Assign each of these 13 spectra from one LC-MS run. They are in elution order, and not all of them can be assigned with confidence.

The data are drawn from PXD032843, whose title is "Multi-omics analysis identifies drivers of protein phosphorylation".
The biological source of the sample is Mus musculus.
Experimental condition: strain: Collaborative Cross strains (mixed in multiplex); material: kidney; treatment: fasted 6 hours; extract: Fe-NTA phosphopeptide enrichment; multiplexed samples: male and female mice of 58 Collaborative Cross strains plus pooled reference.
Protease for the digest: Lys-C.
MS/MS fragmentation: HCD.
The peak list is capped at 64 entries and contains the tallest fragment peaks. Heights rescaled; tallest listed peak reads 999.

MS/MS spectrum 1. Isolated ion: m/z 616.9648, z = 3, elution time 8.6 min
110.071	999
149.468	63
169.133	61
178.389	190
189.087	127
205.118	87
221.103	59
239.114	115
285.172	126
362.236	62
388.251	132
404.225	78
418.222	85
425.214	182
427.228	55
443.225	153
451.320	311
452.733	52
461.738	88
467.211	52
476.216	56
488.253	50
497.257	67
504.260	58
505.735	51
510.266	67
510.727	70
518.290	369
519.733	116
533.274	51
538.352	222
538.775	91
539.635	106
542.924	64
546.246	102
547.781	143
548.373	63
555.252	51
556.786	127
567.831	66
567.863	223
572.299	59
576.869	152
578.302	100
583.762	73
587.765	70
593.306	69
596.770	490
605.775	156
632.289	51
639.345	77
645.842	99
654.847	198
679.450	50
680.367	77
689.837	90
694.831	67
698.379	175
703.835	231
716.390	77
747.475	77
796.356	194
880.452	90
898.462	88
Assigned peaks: Imm-H 110.071, b9-H2O 2+ 596.770, b3-H3PO4 518.290, b11 2+ 703.835, b11-H3PO4 2+ 654.847, b5-H2O 796.356, y4-H2O 425.214, b9 2+ 605.775, y4 443.225, int TS 189.087, b9-H3PO4 2+ 556.786, b7 2+ 519.733, int TH 239.114, b8-H2O 2+ 546.246, y9-H2O 880.452, y9 898.462, y2 205.118, y6 639.345, b5-H3PO4 716.390, b7-H2O 2+ 510.727, b11-H2O 2+ 694.831, b1 362.236, int TH-H2O 221.103, b6 2+ 476.216, b6-H3PO4 2+ 427.228, b6-H2O 2+ 467.211, b8 2+ 555.252
Proposed peptide: (tmtpro)-GSS(ph)PTHSATPVHTSV
Conf.: leaning
Could also be: (tmtpro)-GS(ph)SPTHSATPVHTSV (doubtful)
The doubt is over which residue is modified.

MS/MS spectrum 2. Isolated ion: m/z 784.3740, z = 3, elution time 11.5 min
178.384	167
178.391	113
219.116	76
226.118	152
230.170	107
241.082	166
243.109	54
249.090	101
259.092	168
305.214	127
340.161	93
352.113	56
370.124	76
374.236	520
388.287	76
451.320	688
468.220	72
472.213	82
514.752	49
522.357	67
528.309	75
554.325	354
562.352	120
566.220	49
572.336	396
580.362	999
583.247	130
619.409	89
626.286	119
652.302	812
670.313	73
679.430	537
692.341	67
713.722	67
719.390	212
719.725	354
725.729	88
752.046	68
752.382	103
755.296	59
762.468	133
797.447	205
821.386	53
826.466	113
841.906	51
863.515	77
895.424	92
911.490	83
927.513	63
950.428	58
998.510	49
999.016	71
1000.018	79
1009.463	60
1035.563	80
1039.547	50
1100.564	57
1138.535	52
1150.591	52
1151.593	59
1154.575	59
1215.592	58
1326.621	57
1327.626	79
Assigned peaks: y2 580.362, b3-H2O 652.302, y1 451.320, y3 679.430, b3-H3PO4 572.336, b5-H3PO4 797.447, int PQ 226.118, y4-CH4SO 762.468, int PQNQD 583.247, tag ion 305.214, y2-H2O 562.352, y4 826.466, int TM(ox) 249.090, int PQN 340.161, b5 895.424, b6-H3PO4 911.490, b1 472.213, y7-CH4SO 1035.563, b10-H3PO4 isotope 1327.626, y5-CH4SO 863.515, b3 670.313, int PQNQ 468.220, y5 927.513, b6 1009.463, y8-CH4SO isotope 1151.593, b8-H3PO4 1154.575, b10-H3PO4 1326.621, int QN 243.109, y8-CH4SO 1150.591, b7-H3PO4 1039.547
Proposed peptide: (tmtpro)-S(ph)PTPQNQDGDTM(ox)VEK(tmtpro)
Conf.: confident
Could also be: none close
PTMs: a TMTpro tag on the N-terminus, phosphorylation on S1, oxidation on M12 and a TMTpro tag on K15
Molecular formula: C82[13C]14H158N21[15N]4O38PS
Mass error: -0.3 ppm
Bond coverage: 9 of 14
Order not shown by the fragments: P2-T3, P4-Q5, Q7-D10

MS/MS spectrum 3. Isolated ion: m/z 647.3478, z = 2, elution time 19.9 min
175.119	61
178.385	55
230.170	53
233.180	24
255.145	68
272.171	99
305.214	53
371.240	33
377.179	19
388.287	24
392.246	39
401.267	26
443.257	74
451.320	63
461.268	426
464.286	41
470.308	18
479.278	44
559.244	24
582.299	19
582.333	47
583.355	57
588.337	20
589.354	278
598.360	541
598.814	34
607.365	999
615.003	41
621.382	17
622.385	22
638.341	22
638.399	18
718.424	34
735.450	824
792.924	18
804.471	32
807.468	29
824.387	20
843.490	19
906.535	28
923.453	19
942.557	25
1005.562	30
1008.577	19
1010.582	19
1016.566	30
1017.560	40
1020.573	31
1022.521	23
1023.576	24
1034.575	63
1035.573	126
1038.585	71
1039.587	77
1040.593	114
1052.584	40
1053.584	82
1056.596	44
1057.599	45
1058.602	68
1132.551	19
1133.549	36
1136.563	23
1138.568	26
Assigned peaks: y7 735.450, precursor-H3PO4 2+ 598.360, b2-H3PO4 461.268, y2 272.171, y2-NH3 255.145, y1 175.119, tag ion 305.214, int PPAVV 464.286, b1 392.246, y7-NH3 718.424, y3 371.240, y8-H3PO4 804.471, b2 559.244, b7 1022.521, precursor-H2O 2+ 638.341, b5 824.387, b6 923.453, y6 638.399, y4 470.308
Proposed peptide: (tmtpro)-SS(ph)PPAVVPR
Conf.: confident
Could also be: none close
PTMs: a TMTpro tag on the N-terminus and phosphorylation on S2
Molecular formula: C48[13C]7H94N13[15N]2O18P
Mass error: -0.3 ppm
Bond coverage: 7 of 8
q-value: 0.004
Order not shown by the fragments: P4-A5

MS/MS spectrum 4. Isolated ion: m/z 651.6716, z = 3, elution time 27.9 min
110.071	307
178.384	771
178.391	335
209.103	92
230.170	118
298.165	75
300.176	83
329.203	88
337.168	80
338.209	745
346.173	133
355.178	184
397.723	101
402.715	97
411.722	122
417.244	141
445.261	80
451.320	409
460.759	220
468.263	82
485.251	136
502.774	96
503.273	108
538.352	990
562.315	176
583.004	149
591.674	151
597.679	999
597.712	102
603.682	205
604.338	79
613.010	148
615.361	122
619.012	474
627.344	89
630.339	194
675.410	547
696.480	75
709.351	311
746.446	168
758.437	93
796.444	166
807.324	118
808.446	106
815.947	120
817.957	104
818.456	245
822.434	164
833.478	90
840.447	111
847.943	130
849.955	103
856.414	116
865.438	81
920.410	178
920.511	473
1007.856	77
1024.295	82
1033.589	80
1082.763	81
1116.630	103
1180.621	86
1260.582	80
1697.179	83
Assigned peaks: y2 538.352, y3 2+ 338.209, y3 675.410, precursor-H3PO4 3+ 619.012, y6 920.511, y1 451.320, b4-H3PO4 709.351, Imm-H 110.071, y6 2+ 460.759, precursor-CH4SO 3+ 630.339, b5 920.410, b3-H3PO4 562.315, y4 746.446, b5-H3PO4 822.434, y5 2+ 417.244, b4 807.324, b5-CH4SO 856.414, int AH 209.103, y5 833.478, y3-H2O 2+ 329.203, b9-H3PO4 1180.621, y7 1033.589, b9-H2O 1260.582
Proposed peptide: (tmtpro)-S(ph)TSM(ox)LISSAHSK(tmtpro)
Conf.: tentative
Could also be: (tmtpro)-STS(ph)M(ox)LISSAHSK(tmtpro) (doubtful); (tmtpro)-ST(ph)SM(ox)LISSAHSK(tmtpro) (doubtful)
The doubt is over which residue is modified.

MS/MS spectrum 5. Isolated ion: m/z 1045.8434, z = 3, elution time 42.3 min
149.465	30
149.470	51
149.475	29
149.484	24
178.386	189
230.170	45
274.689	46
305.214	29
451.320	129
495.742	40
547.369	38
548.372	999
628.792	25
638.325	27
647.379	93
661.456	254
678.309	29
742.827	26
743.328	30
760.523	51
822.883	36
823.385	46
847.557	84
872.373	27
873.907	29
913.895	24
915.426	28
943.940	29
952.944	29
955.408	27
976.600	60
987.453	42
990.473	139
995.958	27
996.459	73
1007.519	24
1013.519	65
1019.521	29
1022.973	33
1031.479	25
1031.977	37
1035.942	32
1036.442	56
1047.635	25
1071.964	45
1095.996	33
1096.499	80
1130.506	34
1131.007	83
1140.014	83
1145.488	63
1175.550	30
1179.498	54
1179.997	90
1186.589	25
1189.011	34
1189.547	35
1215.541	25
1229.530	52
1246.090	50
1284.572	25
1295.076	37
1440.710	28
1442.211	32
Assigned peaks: y2 548.372, y3 661.456, b6-H3PO4 990.473, y1 451.320, b3 647.379, b19-NH3 2+ 1179.997, y5 847.557, b18-H3PO4 2+ isotope 1096.499, y6 976.600, b16-NH3 2+ 1036.442, b19-H2O 2+ 1179.498, b20-NH3 2+ 1229.530, y4 760.523, b12-H3PO4 2+ isotope 823.385, y2 2+ 274.689, b6-H3PO4 2+ 495.742, b17-H3PO4 2+ isotope 1031.977, b12-H3PO4 2+ 822.883, b18-H3PO4 2+ 1095.996, b16-H2O 2+ 1035.942, b10 2+ isotope 743.328, b9 2+ 678.309, tag ion 305.214, b16-H3PO4 2+ 995.958, b10 2+ 742.827, b17-H3PO4 2+ 1031.479, b8 1284.572, b8-H3PO4 1186.589, y7 1047.635
Proposed peptide: (tmtpro)-RADNC(cam)S(ph)PVAEEETTGSAESVLPK(tmtpro)
Conf.: confident
Could also be: none close
PTMs: a TMTpro tag on the N-terminus, carbamidomethylation on C5, phosphorylation on S6 and a TMTpro tag on K23
Molecular formula: C115[13C]14H214N31[15N]4O50PS
Mass error: -0.1 ppm
Bond coverage: 11 of 22
Order not shown by the fragments: R1-D3, N4-V8, E11-S16

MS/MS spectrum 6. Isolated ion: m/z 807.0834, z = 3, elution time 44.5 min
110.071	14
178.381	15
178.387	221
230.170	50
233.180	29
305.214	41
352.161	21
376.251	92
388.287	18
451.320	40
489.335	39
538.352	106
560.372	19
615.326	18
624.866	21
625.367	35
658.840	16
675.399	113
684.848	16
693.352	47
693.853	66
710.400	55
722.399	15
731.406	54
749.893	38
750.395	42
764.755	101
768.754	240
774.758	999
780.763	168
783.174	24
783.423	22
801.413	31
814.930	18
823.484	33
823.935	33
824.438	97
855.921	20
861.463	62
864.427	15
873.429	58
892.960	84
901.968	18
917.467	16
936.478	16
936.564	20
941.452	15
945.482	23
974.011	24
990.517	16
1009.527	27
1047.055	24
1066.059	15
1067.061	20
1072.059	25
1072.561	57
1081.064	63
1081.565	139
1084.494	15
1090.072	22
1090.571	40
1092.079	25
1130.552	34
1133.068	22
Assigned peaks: b4 675.399, y2 538.352, b1 376.251, b6 861.463, y4 710.400, b12-H3PO4 2+ isotope 750.395, tag ion 305.214, y1 451.320, b2 489.335, b12-H3PO4 2+ 749.893, y13-H3PO4 2+ 823.935, y5 823.484, precursor-NH3 3+ 801.413, y9-H3PO4 2+ 624.866, y6 936.564, b3 560.372, b9 2+ 615.326, b10 2+ 658.840, b15 2+ 941.452
Proposed peptide: (tmtpro)-ALADGEPDRSS(ph)LLGDSK(tmtpro)
Conf.: leaning
Could also be: (tmtpro)-ALADGEPDRS(ph)SLLGDSK(tmtpro) (doubtful)
The doubt is over which residue is modified.

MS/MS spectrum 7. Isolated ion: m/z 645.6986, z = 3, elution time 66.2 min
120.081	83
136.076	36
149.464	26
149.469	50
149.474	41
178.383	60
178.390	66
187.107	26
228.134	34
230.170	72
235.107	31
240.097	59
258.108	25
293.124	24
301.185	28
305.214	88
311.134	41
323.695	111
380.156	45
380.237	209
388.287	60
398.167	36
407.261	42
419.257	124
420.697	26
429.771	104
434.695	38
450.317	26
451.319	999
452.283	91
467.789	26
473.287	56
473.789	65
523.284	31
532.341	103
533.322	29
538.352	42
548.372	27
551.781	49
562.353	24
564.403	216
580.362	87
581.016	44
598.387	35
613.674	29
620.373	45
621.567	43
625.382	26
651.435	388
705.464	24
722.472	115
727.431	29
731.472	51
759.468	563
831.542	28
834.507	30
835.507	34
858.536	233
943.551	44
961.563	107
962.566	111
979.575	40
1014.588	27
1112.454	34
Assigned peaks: y1 451.319, b4 759.468, y3 651.435, b5 858.536, y2 564.403, b1 419.257, y4 722.472, b2 532.341, tag ion 305.214, a4 731.472, y7-H3PO4 979.575, int LN 228.134, b7-H3PO4 1014.588, int VS 187.107
Proposed peptide: (tmtpro)-NLNLVSS(ph)TASIK(tmtpro)
Conf.: leaning
Could also be: (tmtpro)-NLNLVS(ph)STASIK(tmtpro) (doubtful); (tmtpro)-NLNLVSST(ph)ASIK(tmtpro) (doubtful)
The doubt is over which residue is modified.

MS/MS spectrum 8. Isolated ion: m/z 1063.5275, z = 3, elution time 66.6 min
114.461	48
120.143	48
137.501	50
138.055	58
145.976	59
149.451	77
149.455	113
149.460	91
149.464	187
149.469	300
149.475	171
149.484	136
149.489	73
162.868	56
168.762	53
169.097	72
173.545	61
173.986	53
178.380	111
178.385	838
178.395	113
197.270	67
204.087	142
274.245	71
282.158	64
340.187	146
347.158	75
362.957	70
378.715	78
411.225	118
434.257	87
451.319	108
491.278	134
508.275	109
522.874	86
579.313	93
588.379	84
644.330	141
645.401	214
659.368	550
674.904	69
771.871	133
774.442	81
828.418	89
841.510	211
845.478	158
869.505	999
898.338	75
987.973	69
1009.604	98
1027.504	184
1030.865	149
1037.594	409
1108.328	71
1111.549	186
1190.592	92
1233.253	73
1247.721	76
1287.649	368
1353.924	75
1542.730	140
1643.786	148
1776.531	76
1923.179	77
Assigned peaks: b6 869.505, b4 659.368, b8 1037.594, y9 1287.649, y3 645.401, a6 841.510, y19-H3PO4 2+ 1111.549, y17-H3PO4 2+ 1027.504, y5 845.478, precursor-H3PO4 3+ 1030.865, y13-H3PO4 1643.786, int PLE 340.187, y9 2+ 644.330, y12-H3PO4 1542.730, b2 491.278, y12-H3PO4 2+ 771.871, int APLE 411.225, int PAPLE 508.275, y1 451.319, a8 1009.604, int PAPLEA 579.313, y8 1190.592, b1 434.257, y2 588.379, y4 774.442, b10 1247.721, int PA 169.097
Proposed peptide: (tmtpro)-EGPAPIPAPLEATGS(ph)EPTEDAEGHK(tmtpro)
Conf.: confident
Could also be: none close
PTMs: a TMTpro tag on the N-terminus, phosphorylation on S15 and a TMTpro tag on K25
Molecular formula: C123[13C]14H217N30[15N]4O50P
Mass error: +1.1 ppm
Bond coverage: 13 of 24
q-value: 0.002
Order not shown by the fragments: P3-A4, P5-I6, P7-A8, P9-L10, E11-E16, T18-D20

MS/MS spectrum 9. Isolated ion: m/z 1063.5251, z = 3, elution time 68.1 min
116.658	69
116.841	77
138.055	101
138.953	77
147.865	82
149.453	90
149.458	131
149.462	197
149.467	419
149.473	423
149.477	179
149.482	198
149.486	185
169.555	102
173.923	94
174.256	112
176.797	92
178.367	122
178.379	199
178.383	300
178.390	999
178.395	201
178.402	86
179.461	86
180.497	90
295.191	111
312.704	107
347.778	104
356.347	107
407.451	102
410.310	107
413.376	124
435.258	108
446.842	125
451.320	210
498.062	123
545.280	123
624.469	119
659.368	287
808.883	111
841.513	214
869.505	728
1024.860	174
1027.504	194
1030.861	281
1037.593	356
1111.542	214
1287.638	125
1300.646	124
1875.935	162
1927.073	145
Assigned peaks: b6 869.505, b8 1037.593, b4 659.368, precursor-H3PO4 3+ 1030.861, y19-H3PO4 2+ 1111.542, a6 841.513, y1 451.320, y17-H3PO4 2+ 1027.504, y9 1287.638, y7 2+ 545.280
Proposed peptide: (tmtpro)-EGPAPIPAPLEATGS(ph)EPTEDAEGHK(tmtpro)
Conf.: tentative
Could also be: (tmtpro)-EGPAPIPAPLEAT(ph)GSEPTEDAEGHK(tmtpro) (doubtful)
The doubt is over which residue is modified.

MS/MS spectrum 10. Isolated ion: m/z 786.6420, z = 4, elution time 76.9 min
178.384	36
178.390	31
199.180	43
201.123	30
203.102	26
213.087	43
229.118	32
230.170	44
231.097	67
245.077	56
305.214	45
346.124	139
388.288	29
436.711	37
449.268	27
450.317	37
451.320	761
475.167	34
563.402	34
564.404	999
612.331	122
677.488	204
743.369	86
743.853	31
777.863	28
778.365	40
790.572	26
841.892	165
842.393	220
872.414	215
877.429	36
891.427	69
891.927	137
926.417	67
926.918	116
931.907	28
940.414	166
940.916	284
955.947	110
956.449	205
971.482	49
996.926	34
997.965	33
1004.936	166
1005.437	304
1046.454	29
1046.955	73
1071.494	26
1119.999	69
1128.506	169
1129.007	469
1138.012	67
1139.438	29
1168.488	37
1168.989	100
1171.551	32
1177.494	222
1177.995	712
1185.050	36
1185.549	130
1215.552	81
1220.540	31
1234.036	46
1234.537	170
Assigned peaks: y2 564.404, y1 451.320, b14 2+ isotope 1005.437, b13 2+ isotope 940.916, b17 2+ 1177.494, b12-H3PO4 2+ isotope 842.393, b5 872.414, b14-H3PO4 2+ isotope 956.449, y3 677.488, b17-H3PO4 2+ 1128.506, b13 2+ 940.414, b14 2+ 1004.936, b12-H3PO4 2+ 841.892, int TED 346.124, b13-H3PO4 2+ isotope 891.927, b3 612.331, b14-H3PO4 2+ 955.947, b17-NH3 2+ 1168.989, b4 743.369, b8 1215.552, b15-NH3 2+ 1046.955, b13-H3PO4 2+ 891.427, int ET 231.097, int ED 245.077, b6 971.482, b18 2+ 1234.036, tag ion 305.214, int ET-H2O 213.087, b11-H3PO4 2+ isotope 778.365, b17-H2O 2+ 1168.488, b18-H3PO4 2+ 1185.050, int ETED 475.167, int EV 229.118, int EV-CO 201.123, b15-H2O 2+ 1046.454, b13-NH3 2+ 931.907, b11-H3PO4 2+ 777.863, b2 449.268, int ET-CO 203.102, y4 790.572
Proposed peptide: (tmtpro)-GSYMEVEDNRS(ph)QVETEDLILK(tmtpro)
Conf.: confident
Could also be: none close
PTMs: a TMTpro tag on the N-terminus, phosphorylation on S11 and a TMTpro tag on K21
Molecular formula: C119[13C]14H218N29[15N]4O49PS
Mass error: -0.1 ppm
Bond coverage: 12 of 20
Order not shown by the fragments: G1-S2, E7-D8, N9-V13, T15-D17

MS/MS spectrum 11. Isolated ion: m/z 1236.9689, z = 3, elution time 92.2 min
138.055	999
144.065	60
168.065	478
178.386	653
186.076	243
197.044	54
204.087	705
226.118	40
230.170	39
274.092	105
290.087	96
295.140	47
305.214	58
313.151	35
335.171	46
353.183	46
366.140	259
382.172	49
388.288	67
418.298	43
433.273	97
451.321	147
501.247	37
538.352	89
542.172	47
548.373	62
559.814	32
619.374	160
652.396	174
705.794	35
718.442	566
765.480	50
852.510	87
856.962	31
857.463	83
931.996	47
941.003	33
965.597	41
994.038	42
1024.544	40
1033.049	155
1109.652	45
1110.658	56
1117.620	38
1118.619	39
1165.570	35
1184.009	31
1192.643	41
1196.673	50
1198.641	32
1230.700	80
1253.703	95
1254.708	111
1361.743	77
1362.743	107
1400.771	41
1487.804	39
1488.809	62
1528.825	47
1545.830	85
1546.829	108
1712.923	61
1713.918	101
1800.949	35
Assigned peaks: b4 718.442, y3 652.396, b3 619.374, y18 2+ 1033.049, y1 451.321, y10 isotope 1254.708, b12-H3PO4 isotope 1546.829, b10 isotope 1362.743, y14 isotope 1713.918, b1 433.273, y10 1253.703, y2 538.352, y5 852.510, b12-H3PO4 1545.830, y14 2+ isotope 857.463, b9 1230.700, b10 1361.743, y12 isotope 1488.809, y14 1712.923, tag ion 305.214, y8 isotope 1110.658, y9 1196.673, y4 765.480, int PSQ-H2O 295.140, int PPAS 353.183, y8 1109.652, y11 1400.771, y6 965.597, y18-NH3 2+ 1024.544, b8 isotope 1118.619, y12 1487.804, b8 1117.620, int PSQ 313.151, y20-NH3 2+ 1165.570, y14 2+ 856.962
Proposed peptide: (tmtpro)-QSVVPSQSLMTT(ph)PPASPQSFGSGSLSINSK(tmtpro) via the M+1 peak
Conf.: leaning
Could also be: (tmtpro)-QSVVPSQSLMT(ph)TPPASPQSFGSGSLSINSK(tmtpro) via the M+1 peak (doubtful)
The doubt is over which residue is modified.

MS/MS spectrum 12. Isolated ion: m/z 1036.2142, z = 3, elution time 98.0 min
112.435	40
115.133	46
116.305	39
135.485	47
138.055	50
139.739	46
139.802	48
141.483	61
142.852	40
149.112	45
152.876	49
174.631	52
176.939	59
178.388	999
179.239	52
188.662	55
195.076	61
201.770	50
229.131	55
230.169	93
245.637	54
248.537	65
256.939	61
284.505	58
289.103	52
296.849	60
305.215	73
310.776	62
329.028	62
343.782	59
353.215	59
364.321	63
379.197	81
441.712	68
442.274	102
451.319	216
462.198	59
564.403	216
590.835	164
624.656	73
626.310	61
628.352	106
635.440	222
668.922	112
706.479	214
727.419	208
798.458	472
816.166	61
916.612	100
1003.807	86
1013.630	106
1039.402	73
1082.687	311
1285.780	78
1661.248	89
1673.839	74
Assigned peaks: b4 798.458, y8-H3PO4 1082.687, y3 635.440, y2 564.403, y1 451.319, y4 706.479, b3 727.419, y8 2+ 590.835, b2 628.352, b1 442.274, y6 916.612, tag ion 305.215, int PIAA 353.215
Proposed peptide: (tmtpro)-HWVAPGGPYSSETPGVPS(ph)PIAALK(tmtpro)
Conf.: fairly confident
Could also be: none close
PTMs: a TMTpro tag on the N-terminus, phosphorylation on S18 and a TMTpro tag on K24
Molecular formula: C128[13C]14H219N30[15N]4O41P
Mass error: +0.7 ppm
Bond coverage: 10 of 23
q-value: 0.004
Order not shown by the fragments: P5-V16, P17-S18, P19-I20

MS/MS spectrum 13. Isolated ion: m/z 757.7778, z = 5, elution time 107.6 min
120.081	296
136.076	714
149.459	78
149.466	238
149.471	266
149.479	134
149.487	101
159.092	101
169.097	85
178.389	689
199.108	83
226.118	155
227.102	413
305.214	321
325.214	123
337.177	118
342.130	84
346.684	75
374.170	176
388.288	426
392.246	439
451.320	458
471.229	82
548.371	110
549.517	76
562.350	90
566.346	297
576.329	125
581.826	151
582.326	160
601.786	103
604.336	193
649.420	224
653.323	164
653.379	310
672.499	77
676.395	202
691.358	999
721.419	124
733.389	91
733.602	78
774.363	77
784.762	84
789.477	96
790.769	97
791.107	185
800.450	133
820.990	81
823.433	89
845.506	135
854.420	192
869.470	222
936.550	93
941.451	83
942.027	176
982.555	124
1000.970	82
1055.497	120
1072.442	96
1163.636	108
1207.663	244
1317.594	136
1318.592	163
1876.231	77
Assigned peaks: b4 691.358, Imm-Y 136.076, y1 451.320, b1 392.246, int PE 227.102, tag ion 305.214, y3 653.379, y2 566.346, Imm-F 120.081, y8-H3PO4 1207.663, y9 2+ 869.470, int NEK(tmtpro) 676.395, y8-H3PO4 2+ 604.336, b5 854.420, int PEF 374.170, y11-H3PO4 2+ 942.027, y8 2+ 653.323, b9 isotope 1318.592, int PQ 226.118, b9 1317.594, y4 800.450, b3 576.329, y6-H3PO4 982.555, b7 1055.497, int LNEK(tmtpro) 789.477, int EK(tmtpro) 562.350, int DPE 342.130, int PE-CO 199.108, b6 941.451
Proposed peptide: (tmtpro)-SPSDYSNFDPEFLNEK(tmtpro)PQLS(ph)FSDK(tmtpro) via the M+1 peak
Conf.: confident
Could also be: none close
PTMs: a TMTpro tag on the N-terminus, a TMTpro tag on K16, phosphorylation on S20 and a TMTpro tag on K24
Molecular formula: C149[13C]21H255N32[15N]6O56P
Bond coverage: 13 of 23
Order not shown by the fragments: P2-S3, F8-D9, P10-E15, P17-S20